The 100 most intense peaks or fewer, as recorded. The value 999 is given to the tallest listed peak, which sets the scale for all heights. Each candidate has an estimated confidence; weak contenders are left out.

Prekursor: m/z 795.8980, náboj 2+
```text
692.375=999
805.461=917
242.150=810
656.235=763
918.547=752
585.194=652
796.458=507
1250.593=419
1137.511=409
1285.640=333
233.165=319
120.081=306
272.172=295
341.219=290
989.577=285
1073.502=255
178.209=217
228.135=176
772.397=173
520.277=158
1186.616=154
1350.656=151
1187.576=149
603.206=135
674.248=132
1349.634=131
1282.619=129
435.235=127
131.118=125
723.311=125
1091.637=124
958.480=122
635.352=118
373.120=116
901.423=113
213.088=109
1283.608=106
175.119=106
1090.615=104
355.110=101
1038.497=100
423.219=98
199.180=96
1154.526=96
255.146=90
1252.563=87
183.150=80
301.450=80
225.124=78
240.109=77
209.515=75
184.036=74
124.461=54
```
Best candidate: IQVLDWLQSM(+15.99)EGR, highly likely, 90%
Modifications: oxidation on M10; Monoisotopic mass: 1589.7872 Da; Precursor error: -3.6 ppm; Intensity explained: 23%; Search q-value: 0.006; From protein: Uncharacterized protein LOC113494126 isoform X1 (LOC113494126, A0A7E5VIJ3); Measured neutral mass: 1589.781 Da; Stretches of unproven order: I1-Q2, D5-L7, Q8-G12
Fragment annotation: {"175.119": "y_1", "225.124": "b_2-17", "242.150": "b_2", "341.219": "b_3", "723.311": "y_6", "772.397": "y_7-64", "958.480": "y_8-64", "1073.502": "y_9-64", "1137.511": "y_9", "1250.593": "y_10", "1349.634": "y_11"}

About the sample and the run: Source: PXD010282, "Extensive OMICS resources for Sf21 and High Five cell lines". Species listed for the study: Spodoptera frugiperda and Trichoplusia ni. Sample conditions: strain: High Five; material: cells; extract: tryptic peptides, high pH reversed-phase prefractionated; method: MaxQuant Andromeda peak list, HCD FTMS. Proteins were proteolysed with trypsin. Where isotope peaks gave a fragment's charge, it was converted to its singly charged m/z.